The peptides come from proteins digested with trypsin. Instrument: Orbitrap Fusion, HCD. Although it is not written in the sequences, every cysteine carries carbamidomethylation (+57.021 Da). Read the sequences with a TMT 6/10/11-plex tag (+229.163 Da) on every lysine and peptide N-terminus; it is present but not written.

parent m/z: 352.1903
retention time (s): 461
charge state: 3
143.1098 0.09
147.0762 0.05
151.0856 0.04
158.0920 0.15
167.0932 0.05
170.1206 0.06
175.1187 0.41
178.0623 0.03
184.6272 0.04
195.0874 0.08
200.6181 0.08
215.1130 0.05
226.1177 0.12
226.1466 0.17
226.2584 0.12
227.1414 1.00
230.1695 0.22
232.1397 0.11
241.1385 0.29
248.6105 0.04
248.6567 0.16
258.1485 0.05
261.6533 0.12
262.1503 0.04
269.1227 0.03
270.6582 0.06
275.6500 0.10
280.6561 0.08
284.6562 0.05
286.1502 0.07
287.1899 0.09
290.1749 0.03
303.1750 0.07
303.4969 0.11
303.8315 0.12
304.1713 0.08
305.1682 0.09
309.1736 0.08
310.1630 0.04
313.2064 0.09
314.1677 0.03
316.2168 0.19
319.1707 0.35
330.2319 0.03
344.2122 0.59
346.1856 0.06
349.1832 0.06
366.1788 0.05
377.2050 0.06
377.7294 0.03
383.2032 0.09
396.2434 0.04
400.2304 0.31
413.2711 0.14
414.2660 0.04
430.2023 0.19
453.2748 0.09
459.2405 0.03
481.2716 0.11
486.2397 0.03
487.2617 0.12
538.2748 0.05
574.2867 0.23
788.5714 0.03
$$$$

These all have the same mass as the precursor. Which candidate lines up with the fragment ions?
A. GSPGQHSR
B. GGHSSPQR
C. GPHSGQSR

B, GGHSSPQR.

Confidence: confident
Fragment assignments: y1 at 175.1187; y2 at 303.1750; y3 at 400.2304; y3++ at 200.6181; y4 at 487.2617; y5 at 574.2867; b1 at 287.1899; b2 at 344.2122; b3 at 481.2716; b3++ at 241.1385; b4++ at 284.6562; y1-NH3 at 158.0920; y2-NH3 at 286.1502; y3-NH3 at 383.2032; b4-H2O++ at 275.6500; a2 at 316.2168; a3 at 453.2748; parent-H2O+++ at 346.1856; int. GH-CO at 167.0932; int. GH at 195.0874; int. PQ at 226.1177; cleaved tag at 230.1695